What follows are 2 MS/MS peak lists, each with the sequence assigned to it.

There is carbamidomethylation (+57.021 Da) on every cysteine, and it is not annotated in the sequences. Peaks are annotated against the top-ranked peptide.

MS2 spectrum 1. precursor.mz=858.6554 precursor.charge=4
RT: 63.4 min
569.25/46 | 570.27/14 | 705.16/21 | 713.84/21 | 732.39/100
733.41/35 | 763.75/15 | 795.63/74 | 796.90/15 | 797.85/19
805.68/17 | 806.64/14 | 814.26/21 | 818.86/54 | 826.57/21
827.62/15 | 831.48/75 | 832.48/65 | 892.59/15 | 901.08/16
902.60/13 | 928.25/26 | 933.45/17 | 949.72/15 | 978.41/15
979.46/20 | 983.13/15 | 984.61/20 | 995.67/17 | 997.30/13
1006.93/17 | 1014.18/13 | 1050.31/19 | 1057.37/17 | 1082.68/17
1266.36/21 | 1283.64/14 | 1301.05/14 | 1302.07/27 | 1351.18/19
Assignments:
732.39	y5
831.48	y6
569.25	y4
733.41	y5 M+1
826.57	b8
983.13	y26³⁺
949.72	b18²⁺
570.27	y4 M+1
1301.05	b25²⁺
902.60	y7
997.30	b19-H2O²⁺
Call: ATLTVDKPSSTAYM[Oxidation]QLSSLTSEDSAVYYCAR (0.90)
Modified residues: oxidation on M14; Cleavages seen: 7 of 30; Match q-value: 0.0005; Precursor neutral mass: 3430.592 Da; Residues the ladder does not order: A1-V5, D6-P8, S9-S18, L19-S24, Y28-R31

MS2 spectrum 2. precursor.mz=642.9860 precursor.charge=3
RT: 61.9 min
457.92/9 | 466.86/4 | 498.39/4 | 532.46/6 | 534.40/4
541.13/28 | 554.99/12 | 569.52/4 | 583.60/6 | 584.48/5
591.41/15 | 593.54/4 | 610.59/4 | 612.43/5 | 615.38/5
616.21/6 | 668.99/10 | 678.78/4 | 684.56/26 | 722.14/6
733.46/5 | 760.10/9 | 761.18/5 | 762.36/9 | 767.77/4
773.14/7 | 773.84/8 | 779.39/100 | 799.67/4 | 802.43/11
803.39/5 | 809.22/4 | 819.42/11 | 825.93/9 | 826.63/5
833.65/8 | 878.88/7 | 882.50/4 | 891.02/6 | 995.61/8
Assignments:
591.41	y5
554.99	b9²⁺
802.43	y8-NH3
819.42	y8
668.99	b12²⁺
457.92	y9-H2O²⁺
762.36	y7
995.61	b8
891.02	b16²⁺
803.39	y8-NH3 M+1
733.46	b6
498.39	b8²⁺
466.86	y9²⁺
Call: GYIHYVFDLGNGPSLM[Oxidation]K (0.90)
Modified residues: oxidation on M16; Cleavages seen: 6 of 16; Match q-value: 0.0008; Precursor neutral mass: 1925.936 Da; Residues the ladder does not order: G1-V6, F7-D8, N11-G12, P13-M16

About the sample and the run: Species listed for the study: Mus musculus and Rattus norvegicus. The sample: material: brain membrane fraction; treatment: affinity purification with anti-NRX1-3; method: Orbitrap Elite, CID top10. Protease: trypsin. Fragment masses are of low resolution, good to about 0.5 m/z.